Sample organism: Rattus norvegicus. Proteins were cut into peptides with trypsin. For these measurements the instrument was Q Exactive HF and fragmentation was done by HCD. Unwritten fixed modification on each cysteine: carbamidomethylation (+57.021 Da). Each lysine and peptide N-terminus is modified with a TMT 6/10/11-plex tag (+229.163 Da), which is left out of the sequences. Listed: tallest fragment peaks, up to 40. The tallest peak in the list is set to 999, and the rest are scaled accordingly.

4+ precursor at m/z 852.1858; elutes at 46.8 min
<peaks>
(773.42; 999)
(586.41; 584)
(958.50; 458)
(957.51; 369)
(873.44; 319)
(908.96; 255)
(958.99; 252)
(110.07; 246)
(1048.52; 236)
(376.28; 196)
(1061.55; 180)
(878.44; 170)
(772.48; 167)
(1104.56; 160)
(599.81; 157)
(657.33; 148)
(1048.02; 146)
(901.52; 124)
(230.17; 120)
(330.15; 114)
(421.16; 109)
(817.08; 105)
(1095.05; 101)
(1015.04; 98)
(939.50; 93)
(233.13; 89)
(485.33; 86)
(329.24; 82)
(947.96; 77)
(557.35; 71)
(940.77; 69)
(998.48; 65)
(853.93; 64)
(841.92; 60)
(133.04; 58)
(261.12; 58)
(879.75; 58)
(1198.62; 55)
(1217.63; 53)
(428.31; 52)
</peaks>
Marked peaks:
imm H 110.07
imm C(cam) 133.04
intact tag 230.17
internal-PY-CO 233.13
internal-PY 261.12
b1 329.24
y1 376.28
internal-PYC 421.16
b2 428.31
b3 557.35
y3 586.41
y8++ 599.81
y5 772.48
b5 773.42
y19+++ 817.08
y13++ 873.44
y21+++ 878.44
y6 901.52
y14++ 908.96
b7-H2O 939.50
b7 957.51
y15++ 958.50
y16++ 1015.04
y7 1061.55
y17++ 1095.05
y8 1198.62
b9 1217.63
Possible sequences:
1. VVETDPSPYCIVAPDTVIHCEGEPIK with a sodium ion in place of a proton (+21.982 Da) (unlocalised) [0.90]
From protein: Transitional endoplasmic reticulum ATPase (Vcp, P46462)